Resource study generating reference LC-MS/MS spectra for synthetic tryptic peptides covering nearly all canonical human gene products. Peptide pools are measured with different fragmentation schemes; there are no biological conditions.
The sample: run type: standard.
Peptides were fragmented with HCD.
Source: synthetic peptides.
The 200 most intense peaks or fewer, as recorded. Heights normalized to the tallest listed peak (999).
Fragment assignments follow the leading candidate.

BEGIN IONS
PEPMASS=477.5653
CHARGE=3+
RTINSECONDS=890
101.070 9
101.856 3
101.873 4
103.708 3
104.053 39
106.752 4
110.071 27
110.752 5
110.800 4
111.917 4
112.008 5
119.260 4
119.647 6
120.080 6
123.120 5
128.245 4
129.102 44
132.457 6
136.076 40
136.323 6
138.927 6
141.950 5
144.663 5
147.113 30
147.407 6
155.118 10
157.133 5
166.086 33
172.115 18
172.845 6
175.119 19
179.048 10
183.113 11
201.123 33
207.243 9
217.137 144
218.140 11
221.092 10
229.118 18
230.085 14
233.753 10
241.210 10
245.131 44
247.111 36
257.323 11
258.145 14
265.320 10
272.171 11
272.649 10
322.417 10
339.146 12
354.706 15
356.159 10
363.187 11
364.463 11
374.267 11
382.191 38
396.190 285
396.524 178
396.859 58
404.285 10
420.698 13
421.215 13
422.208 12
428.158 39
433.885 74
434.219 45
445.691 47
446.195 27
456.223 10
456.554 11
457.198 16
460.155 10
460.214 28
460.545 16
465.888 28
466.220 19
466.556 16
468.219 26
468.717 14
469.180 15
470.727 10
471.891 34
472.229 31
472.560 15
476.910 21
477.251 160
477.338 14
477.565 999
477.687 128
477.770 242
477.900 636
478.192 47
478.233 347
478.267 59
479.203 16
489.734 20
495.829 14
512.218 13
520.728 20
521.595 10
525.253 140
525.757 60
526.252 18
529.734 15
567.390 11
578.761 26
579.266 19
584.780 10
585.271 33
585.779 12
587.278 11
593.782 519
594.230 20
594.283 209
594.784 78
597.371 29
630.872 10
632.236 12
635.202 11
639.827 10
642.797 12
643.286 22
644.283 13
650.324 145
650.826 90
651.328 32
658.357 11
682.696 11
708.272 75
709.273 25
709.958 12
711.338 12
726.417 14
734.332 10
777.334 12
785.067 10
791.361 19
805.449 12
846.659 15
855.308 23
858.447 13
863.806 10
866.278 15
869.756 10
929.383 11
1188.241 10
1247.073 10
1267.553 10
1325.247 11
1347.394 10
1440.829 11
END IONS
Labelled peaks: [(101.070, "imm Q"), (104.053, "imm M"), (110.071, "imm H"), (129.102, "y1-H2O"), (147.113, "y1"), (217.137, "a2"), (218.140, "a2 iso1"), (245.131, "b2"), (258.145, "y2-NH3"), (382.191, "b3"), (396.190, "y9 3+"), (396.524, "y9 3+ iso1"), (396.859, "y9 3+ iso2"), (433.885, "y10 3+"), (434.219, "y10 3+ iso1"), (471.891, "prec-NH3 3+"), (472.229, "prec-NH3 3+ iso1"), (472.560, "prec-NH3 3+ iso2"), (477.565, "prec 3+"), (477.900, "prec 3+ iso1"), (478.233, "prec 3+ iso2"), (489.734, "y7 2+"), (525.253, "y8 2+"), (525.757, "y8 2+ iso1"), (578.761, "b9 2+"), (579.266, "b9 2+ iso1"), (585.271, "y9-NH3 2+"), (593.782, "y9 2+"), (594.283, "y9 2+ iso1"), (594.784, "y9 2+ iso2"), (642.797, "b10 2+"), (650.324, "y10 2+"), (650.826, "y10 2+ iso1"), (651.328, "y10 2+ iso2"), (929.383, "b7"), (1267.553, "b10-NH3")]
Likeliest peptide: MLHARC(cam)C(cam)LNQK
Estimated probability: 99%
Alternatives: -
Modifications: carbamidomethylation on C6 and carbamidomethylation on C7; Elemental formula: C57H99N21O16S3; Monoisotopic mass: 1429.6741 Da; Precursor error: -0.0 ppm; Observed mass: 1429.674 Da